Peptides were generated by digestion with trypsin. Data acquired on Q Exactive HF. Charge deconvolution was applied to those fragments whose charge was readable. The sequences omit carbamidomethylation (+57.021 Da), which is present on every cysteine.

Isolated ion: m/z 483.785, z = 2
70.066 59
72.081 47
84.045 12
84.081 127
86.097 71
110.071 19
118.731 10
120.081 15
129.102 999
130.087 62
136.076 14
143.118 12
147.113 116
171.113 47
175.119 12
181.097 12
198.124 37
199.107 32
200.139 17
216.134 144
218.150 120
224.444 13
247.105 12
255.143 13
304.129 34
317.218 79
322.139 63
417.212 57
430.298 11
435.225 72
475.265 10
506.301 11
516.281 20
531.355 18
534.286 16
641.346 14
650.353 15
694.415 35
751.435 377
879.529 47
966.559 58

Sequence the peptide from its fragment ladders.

The 2+ precursor ion, m/z 483.785, has neutral mass 965.555 Da.

y series from the C-terminal end, starting value H2O + H+ (19.018):
y1 147.113: +128.095 = K
y2 218.150: +71.037 = A
y3 317.218: +99.068 = V
y4 430.298: +113.080 = L/I
y5 531.355: +101.057 = T
y6 694.415: +163.060 = Y
y7 751.435: +57.020 = G
y8 879.529: +128.094 = K
How far from the last y ion to MH+? 87.03 = S

The b-ion series, read from the N-terminus, with a start of 1.007 (one proton):
b2 216.134: +215.127 = a gap, perhaps K + S
b? 650.353: +434.219 = a gap (residues unknown)
From: last b ion; to: whole peptide (MH+ - H2O); difference: 298.20 = a gap (residues unknown)

We match the spectrum to SKGYTIVAK, calculated mass 965.555 Da. The steps do not tell L from I, so the letters chosen there are not shown by the ladders.

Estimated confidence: 0.99
Fragment matches:
  129.102 y1-H2O
  751.435 y7
  216.134 b2
  84.081 Imm-K-NH3
  218.150 y2
  147.113 y1
  317.218 y3
  435.225 int GYTI
  86.097 Imm-L/I
  322.139 int GYT
  130.087 y1-NH3
  966.559 p
  72.081 Imm-V
  879.529 y8
  171.113 int VA
  198.124 b2-H2O
  694.415 y6
  304.129 int GYT-H2O
  199.107 b2-NH3
  531.355 y5
  200.139 y2-H2O
  650.353 b6
  136.076 Imm-Y
  255.143 b3-H2O
  143.118 int VA-CO
  430.298 y4